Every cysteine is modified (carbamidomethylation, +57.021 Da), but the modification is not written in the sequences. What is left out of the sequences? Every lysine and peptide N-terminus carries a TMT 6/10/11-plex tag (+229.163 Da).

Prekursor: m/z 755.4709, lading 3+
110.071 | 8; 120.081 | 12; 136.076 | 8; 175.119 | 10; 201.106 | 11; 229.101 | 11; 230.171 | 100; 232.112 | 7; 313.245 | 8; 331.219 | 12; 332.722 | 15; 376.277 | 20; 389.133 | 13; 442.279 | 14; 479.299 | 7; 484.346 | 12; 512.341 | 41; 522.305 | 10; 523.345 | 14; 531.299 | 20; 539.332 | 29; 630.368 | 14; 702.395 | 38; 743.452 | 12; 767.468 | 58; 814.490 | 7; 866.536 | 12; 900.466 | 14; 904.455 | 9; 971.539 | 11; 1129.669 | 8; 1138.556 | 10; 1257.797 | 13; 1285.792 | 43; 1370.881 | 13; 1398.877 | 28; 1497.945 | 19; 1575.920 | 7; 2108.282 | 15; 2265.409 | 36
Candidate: TAEVLANKIVPFFK - 99%
Modifications: only the fixed ones; Calculated monoisotopic mass: 2263.3913 Da; Mass error: -0.2 ppm; Intensity explained: 53%; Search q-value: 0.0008; From protein: Cytoplasmic dynein 1 heavy chain 1 (DYNC1H1, Q14204); Location: 2061-2074; Taxon: Homo sapiens; Order not fixed by the main ion series: A2-E3, N7-K8, P11-F12
Peak assignments:
m/z 120.08: imm F
m/z 230.17: cleaved tag
m/z 331.22: b1
m/z 376.28: y1
m/z 523.35: y2
m/z 531.30: b3
m/z 630.37: b4
m/z 743.45: b5
m/z 767.47: y4
m/z 814.49: b6
m/z 866.54: y5
m/z 1257.80: a8
m/z 1285.79: b8
m/z 1370.88: a9
m/z 1398.88: b9
m/z 1497.95: b10

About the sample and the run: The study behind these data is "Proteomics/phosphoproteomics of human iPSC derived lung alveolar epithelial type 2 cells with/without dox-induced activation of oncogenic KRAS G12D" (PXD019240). The biological source of the sample is Homo sapiens. Experimental condition: strain: iPSC line with NKX2-1 GFP and SFTPC tdTomato reporters; material: iPSC-derived alveolar epithelial type 2 cells; genotype: doxycycline-inducible KRAS G12D in AAVS1; extract: whole proteome; tmt mix: doxycycline vs vehicle. The enzyme used for digestion was trypsin. Mass spectrometer used: Q Exactive HF-X. Fragment m/z values are singly charged equivalents where a charge could be assigned, and as recorded otherwise.